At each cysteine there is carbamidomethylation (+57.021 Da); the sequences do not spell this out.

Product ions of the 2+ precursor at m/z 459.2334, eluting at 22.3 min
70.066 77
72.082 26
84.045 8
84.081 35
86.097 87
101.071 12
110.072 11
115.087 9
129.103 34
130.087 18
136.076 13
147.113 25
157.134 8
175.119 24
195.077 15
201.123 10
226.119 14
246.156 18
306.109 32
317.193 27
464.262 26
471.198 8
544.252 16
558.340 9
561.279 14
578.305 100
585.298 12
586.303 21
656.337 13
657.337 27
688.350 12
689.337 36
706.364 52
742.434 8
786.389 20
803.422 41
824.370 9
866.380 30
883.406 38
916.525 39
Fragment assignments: y5 (578.305), imm(P) (70.066), y6 (706.364), y7 (803.422), y6-NH3 (689.337), y3 (317.193), y4 (464.262), y1 (175.119), y7-NH3 (786.389), y2 (246.156), b2-NH3 (195.077), y5-NH3 (561.279), int. PQ (226.119), imm(Q) (101.071), imm(Q-NH3) (84.045)
Peptide: NPQNFAAR
How sure: 99%
Chemical formula: C39H60N14O12 | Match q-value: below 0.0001

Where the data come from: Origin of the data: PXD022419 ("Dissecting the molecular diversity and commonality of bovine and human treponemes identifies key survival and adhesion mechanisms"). Experimental condition: organism: Treponema phagedenis; material: cell pellet. Cleaved with trypsin. Mass spectrometer used: Q Exactive.